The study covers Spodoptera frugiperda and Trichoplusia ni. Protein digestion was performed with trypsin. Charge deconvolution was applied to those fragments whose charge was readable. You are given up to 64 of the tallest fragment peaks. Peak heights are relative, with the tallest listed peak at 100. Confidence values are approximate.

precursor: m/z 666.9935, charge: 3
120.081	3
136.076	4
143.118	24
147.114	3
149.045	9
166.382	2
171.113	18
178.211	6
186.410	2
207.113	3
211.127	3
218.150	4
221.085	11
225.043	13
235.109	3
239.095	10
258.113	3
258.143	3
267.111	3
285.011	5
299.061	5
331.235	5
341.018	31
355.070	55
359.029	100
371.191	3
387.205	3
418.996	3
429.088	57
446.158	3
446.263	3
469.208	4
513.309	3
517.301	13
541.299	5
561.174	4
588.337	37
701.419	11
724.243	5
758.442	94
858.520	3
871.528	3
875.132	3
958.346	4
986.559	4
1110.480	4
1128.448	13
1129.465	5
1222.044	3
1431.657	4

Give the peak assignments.
y1 +K 147.114 | y2 +A 218.150 | y3 +L 331.235 | y4 +D 446.263 | y5 +A 517.301 | y6 +A 588.337 | y7 +L 701.419 | y8 +G 758.442 | y9 +I 871.528 | y10 +D 986.559 | b2 +AV 171.113 | b3 +S 258.143 | b10 1128.448 | b4-H2O 387.205 | a2 143.118 | internal LAAD 371.191 | F immonium 120.081 | Y immonium 136.076

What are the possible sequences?
AVSFYDSDQDIGLAADLAK
ID confidence: very high

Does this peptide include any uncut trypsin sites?
Count: 0.

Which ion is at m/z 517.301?
Peak m/z 517.301 -> y5: the last 5 residues (ADLAK), charge 1+.